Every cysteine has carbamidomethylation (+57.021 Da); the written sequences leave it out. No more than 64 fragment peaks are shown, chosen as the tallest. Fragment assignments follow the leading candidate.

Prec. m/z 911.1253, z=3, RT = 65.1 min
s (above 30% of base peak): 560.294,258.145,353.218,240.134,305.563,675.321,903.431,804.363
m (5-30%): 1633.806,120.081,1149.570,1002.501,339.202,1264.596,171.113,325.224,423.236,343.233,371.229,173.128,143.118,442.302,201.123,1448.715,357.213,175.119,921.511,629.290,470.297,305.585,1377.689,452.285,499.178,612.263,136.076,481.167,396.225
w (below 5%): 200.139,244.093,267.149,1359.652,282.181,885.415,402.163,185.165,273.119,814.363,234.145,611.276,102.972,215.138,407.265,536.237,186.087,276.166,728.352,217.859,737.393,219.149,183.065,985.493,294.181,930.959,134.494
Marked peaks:
- y1 +R, 175.12
- y2 +T, 276.17
- y3 +F, 423.24
- y4 +H, 560.29
- y5 +N[Deamidated], 675.32
- y6 +E, 804.36
- y7 +V, 903.43
- y8 +V, 1002.50
- y9 +F, 1149.57
- y10 +D, 1264.60
- y11 +L, 1377.69
- y12 +A, 1448.72
- y14 +GQ, 1633.81
- y16 2+ +NI, 930.96
- b2 +GL, 171.11
- b3 +S, 258.15
- b4 +L, 371.23
- b5 +V, 470.30
- b11, 985.49
- y7-H2O, 885.42
- b3-H2O, 240.13
- b4-H2O, 353.22
- b5-H2O, 452.29
- a2, 143.12
- a4, 343.23
- a5, 442.30
- LS-CO internal, 173.13
- AN internal, 186.09
- LS internal, 201.12
- GGE internal, 244.09
- SAN internal, 273.12
- SLVG internal, 357.21
- ESAN internal, 402.16
- immonium F, 120.08
Call: GLSLVGGESANIGQALDFVVEN[Deamidated]HFTR - 99%
Modifications: deamidation on N22
Molecular formula: C120H187N33O40
Calculated monoisotopic mass: 2730.3613 Da
Share of listed intensity explained: 77%
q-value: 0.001
Taxon: Mus musculus
Residues whose order the peaks leave open: G1-L2, G6-A10, G13-Q14

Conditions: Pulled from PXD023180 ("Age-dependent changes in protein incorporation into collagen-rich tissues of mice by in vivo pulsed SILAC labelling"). Taxonomy: Mus musculus. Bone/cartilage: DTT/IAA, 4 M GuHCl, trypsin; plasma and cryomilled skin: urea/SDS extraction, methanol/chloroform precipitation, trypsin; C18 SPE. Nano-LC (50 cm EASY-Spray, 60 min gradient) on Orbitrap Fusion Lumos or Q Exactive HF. Sample details: treatment: pulsed SILAC heavy lysine diet. Enzyme: trypsin. Dissociation method: HCD.